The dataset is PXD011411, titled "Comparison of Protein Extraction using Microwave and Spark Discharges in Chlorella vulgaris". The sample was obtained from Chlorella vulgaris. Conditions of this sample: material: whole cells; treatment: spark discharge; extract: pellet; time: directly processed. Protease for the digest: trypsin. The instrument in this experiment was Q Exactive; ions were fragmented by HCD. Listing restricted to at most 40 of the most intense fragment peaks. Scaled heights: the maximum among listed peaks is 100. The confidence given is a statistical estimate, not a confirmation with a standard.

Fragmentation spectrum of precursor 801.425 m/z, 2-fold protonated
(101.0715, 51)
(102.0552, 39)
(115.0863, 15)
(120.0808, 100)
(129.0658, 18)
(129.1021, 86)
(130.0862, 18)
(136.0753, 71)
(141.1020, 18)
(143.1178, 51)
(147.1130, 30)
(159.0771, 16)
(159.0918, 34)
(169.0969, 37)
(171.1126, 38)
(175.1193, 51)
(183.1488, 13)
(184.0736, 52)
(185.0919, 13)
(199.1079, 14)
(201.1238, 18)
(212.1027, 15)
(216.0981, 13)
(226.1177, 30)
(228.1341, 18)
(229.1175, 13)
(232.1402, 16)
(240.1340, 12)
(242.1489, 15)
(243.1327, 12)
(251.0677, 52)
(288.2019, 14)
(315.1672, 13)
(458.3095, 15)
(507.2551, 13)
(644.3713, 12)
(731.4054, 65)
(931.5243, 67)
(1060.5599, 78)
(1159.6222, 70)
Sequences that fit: {"GLGSQVESLSADILGR": 0.99}
PTMs: none | Formula: C67H116N20O25 | Calculated monoisotopic mass: 1600.8420 Da | Cleavages seen: 11 of 15 | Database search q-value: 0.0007 | From protein: ATP synthase subunit b', chloroplastic (D9Q98_005146, A0A9D4TNJ4) | Location: 184-199 | Organism: Chlorella vulgaris | Residues the ladder does not order: G1-L2, S8-L9, A11-D12
Interpreted peaks: 175.1193 (y1), 232.1402 (y2), 458.3095 (y4), 644.3713 (y6), 731.4054 (y7), 931.5243 (y9), 1060.5599 (y10), 1159.6222 (y11), 171.1126 (b2), 228.1341 (b3), 315.1672 (b4), 143.1178 (a2), 101.0715 (imm(Q)), 102.0552 (imm(E))